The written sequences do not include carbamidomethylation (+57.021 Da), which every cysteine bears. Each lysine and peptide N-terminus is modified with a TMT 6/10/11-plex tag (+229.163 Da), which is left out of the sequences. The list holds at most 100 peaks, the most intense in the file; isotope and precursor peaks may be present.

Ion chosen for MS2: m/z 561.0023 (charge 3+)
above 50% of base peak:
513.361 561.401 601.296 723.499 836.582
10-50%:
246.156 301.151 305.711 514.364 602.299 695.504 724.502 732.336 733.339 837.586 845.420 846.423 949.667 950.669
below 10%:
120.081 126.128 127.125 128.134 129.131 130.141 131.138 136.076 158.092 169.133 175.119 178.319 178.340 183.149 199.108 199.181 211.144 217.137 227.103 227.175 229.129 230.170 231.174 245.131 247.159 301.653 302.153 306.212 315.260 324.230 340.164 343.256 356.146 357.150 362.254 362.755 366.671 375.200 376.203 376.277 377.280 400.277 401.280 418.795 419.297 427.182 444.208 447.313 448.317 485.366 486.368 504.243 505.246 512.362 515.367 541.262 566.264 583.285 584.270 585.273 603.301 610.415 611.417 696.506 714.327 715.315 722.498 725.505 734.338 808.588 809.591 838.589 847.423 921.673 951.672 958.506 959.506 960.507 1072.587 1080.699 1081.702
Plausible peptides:
1) LGLPLLLMPEEAR (99%)
PTMs: only the fixed ones | Molecular formula: C74[13C]4H134N17[15N]O20S | Monoisotopic mass: 1679.9847 Da | Error: +0.2 ppm | Cleavages seen: 12 of 12 | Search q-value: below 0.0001 | Precursor neutral mass: 1679.985 Da | Residues the ladder does not order: none
Peak labels: 175.119 -> y1, 246.156 -> y2, 375.200 -> y3, 504.243 -> y4, 601.296 -> y5, 301.151 -> y5^2+, 732.336 -> y6, 366.671 -> y6^2+, 845.420 -> y7, 958.506 -> y8, 343.256 -> b1, 400.277 -> b2, 513.361 -> b3, 610.415 -> b4, 723.499 -> b5, 836.582 -> b6, 949.667 -> b7, 1080.699 -> b8, 158.092 -> y1-NH3, 229.129 -> y2-NH3, 583.285 -> y5-H2O, 584.270 -> y5-NH3, 714.327 -> y6-H2O, 715.315 -> y6-NH3, 315.260 -> a1, 485.366 -> a3, 695.504 -> a5, 808.588 -> a6, 921.673 -> a7, 183.149 -> int LP-CO, 199.108 -> int PE-CO, 199.181 -> int LL-CO, 211.144 -> int LP, 217.137 -> int LM-CO, 227.103 -> int PE, 227.175 -> int LL, 245.131 -> int LM, 324.230 -> int LPL, 356.146 -> int PEE, 427.182 -> int PEEA, 230.170 -> intact tag, 126.128 -> reporter ion, 127.125 -> reporter ion, 128.134 -> reporter ion, 129.131 -> reporter ion, 130.141 -> reporter ion, 131.138 -> reporter ion, 231.174 -> intact tag isotope, 247.159 -> y2 isotope, 301.653 -> y5^2+ isotope, 302.153 -> y5^2+ 2nd isotope, 357.150 -> int PEE isotope, 376.203 -> y3 isotope, 401.280 -> b2 isotope, 486.368 -> a3 isotope, 505.246 -> y4 isotope, 514.364 -> b3 isotope, 515.367 -> b3 2nd isotope, 585.273 -> y5-NH3 isotope, 602.299 -> y5 isotope, 603.301 -> y5 2nd isotope, 611.417 -> b4 isotope, 696.506 -> a5 isotope, 724.502 -> b5 isotope, 725.505 -> b5 2nd isotope, 733.339 -> y6 isotope, 734.338 -> y6 2nd isotope, 809.591 -> a6 isotope, 837.586 -> b6 isotope, 838.589 -> b6 2nd isotope, 846.423 -> y7 isotope, 847.423 -> y7 2nd isotope, 950.669 -> b7 isotope, 951.672 -> b7 2nd isotope, 959.506 -> y8 isotope, 960.507 -> y8 2nd isotope, 1081.702 -> b8 isotope

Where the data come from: The origin of the sample is Homo sapiens. Experimental condition: material: cultured cells. Digestion: trypsin. Peptides were fragmented with HCD and the spectra were recorded on Orbitrap Fusion Lumos.